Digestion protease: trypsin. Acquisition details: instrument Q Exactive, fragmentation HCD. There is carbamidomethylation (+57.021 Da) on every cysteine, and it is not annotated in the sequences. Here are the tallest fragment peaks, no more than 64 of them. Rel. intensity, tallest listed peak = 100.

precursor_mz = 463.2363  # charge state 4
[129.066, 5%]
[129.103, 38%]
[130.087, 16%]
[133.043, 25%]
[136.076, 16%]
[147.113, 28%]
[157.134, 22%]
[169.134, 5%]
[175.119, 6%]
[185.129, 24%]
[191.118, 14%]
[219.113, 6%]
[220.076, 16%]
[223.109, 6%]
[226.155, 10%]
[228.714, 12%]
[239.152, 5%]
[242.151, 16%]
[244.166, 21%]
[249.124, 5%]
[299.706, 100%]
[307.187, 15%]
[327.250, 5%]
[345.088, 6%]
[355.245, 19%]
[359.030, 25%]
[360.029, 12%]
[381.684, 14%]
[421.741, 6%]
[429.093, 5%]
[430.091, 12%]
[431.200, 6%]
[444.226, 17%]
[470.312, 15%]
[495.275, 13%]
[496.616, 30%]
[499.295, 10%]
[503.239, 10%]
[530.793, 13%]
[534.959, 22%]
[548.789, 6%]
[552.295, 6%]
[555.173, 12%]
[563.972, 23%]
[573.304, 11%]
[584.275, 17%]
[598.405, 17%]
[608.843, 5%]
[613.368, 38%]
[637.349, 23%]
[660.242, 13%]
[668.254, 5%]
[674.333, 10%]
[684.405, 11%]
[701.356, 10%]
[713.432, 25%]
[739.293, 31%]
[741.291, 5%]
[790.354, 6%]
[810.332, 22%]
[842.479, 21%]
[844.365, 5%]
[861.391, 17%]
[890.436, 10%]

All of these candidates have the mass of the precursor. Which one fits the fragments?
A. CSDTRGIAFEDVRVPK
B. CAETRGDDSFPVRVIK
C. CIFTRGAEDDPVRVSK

Choice A (CSDTRGIAFEDVRVPK). Matched b and y ions stand at 16 for A, 2 for B and 2 for C.

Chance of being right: 99%
Annotation: 129.10 (y1-H2O) | 130.09 (y1-NH3) | 133.04 (a1) | 147.11 (y1) | 157.13 (internal-IA-CO) | 185.13 (internal-IA) | 191.12 (internal-AF-CO) | 219.11 (internal-AF) | 220.08 (a2) | 226.16 (y2-H2O) | 242.15 (internal-GIA) | 244.17 (y2) | 299.71 (y5 2+) | 345.09 (b3-H2O) | 355.25 (internal-VRV) | 421.74 (y7 2+) | 431.20 (b8 2+) | 495.28 (y8 2+) | 496.62 (y13 3+) | 503.24 (b13 3+) | 530.79 (y9 2+) | 534.96 (y14 3+) | 563.97 (y15 3+) | 598.41 (y5) | 660.24 (b6-NH3) | 713.43 (y6) | 790.35 (b7) | 842.48 (y7) | 844.37 (b8-NH3) | 861.39 (b8)